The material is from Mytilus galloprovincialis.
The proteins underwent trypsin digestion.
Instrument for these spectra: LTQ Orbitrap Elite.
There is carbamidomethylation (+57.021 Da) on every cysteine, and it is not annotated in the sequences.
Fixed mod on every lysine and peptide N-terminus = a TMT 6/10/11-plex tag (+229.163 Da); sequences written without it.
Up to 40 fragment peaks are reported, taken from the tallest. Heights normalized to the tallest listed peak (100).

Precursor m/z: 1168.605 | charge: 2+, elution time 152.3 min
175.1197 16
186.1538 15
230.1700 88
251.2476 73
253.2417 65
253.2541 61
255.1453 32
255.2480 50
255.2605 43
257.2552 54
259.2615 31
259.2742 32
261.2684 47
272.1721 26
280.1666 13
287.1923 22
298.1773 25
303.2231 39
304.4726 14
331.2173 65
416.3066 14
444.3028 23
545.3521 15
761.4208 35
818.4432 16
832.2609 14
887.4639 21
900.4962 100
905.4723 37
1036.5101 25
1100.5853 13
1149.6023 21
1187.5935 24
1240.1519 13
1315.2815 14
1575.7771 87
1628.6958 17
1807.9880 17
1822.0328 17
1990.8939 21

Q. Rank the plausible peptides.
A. TLTTN(deam)GSMISAEPSLISMPR, confident, 99%

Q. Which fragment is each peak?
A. 175.12 = y1, 272.17 = y2, 900.50 = y8, 1100.59 = y10, 1187.59 = y11, 1575.78 = y15, 331.22 = b1, 444.30 = b2, 545.35 = b3, 761.42 = b5, 818.44 = b6, 905.47 = b7, 1036.51 = b8, 1149.60 = b9, 255.15 = y2-NH3, 887.46 = b7-H2O, 303.22 = a1, 416.31 = a2, 280.17 = int. PSL-H2O, 298.18 = int. PSL, 230.17 = cleaved tag

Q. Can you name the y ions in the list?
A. y1, y2, y8, y10, y11 and y15.

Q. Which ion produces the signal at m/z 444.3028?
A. Ion b2 is the peak at m/z 444.3028: the first 2 residues (TL), charge 1+.